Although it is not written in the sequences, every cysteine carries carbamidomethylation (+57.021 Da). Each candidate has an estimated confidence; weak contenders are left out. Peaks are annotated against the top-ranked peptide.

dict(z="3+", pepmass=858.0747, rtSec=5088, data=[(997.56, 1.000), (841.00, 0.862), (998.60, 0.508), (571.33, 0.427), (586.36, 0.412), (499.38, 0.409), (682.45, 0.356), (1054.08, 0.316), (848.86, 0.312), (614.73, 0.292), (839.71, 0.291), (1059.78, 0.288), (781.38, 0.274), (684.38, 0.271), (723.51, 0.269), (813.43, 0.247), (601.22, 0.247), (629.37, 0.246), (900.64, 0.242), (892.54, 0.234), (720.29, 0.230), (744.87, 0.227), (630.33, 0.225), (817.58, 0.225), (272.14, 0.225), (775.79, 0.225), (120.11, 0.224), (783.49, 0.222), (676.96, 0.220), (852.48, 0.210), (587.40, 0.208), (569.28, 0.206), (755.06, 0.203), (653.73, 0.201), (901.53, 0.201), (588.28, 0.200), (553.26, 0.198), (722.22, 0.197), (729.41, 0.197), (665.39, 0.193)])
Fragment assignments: {"imm(F)": 120.11, "y9++": 499.38, "b14-H2O++ or b7-NH3+": 665.39, "b7+": 682.45, "y14-H2O++": 755.06, "y15-H2O++": 783.49, "y7+": 813.43, "y16++": 841.00, "p-H2O+++": 852.48, "b9+": 892.54, "y8+": 900.64, "y9+": 997.56, "y9+ iso1": 998.60}
Sequence: EAEPALAPLPGDADDLPSTFTDSSR, probability 0.60; alternatively none of these, probability 0.40
Measured neutral mass: 2571.202 Da

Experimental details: Species: Toxoplasma gondii. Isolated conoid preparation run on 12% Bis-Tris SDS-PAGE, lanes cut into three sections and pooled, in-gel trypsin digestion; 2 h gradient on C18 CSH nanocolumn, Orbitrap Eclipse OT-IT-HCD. The proteins were cleaved with trypsin. Acquired on Orbitrap Eclipse. Expect fragment mass errors of up to 0.5 m/z.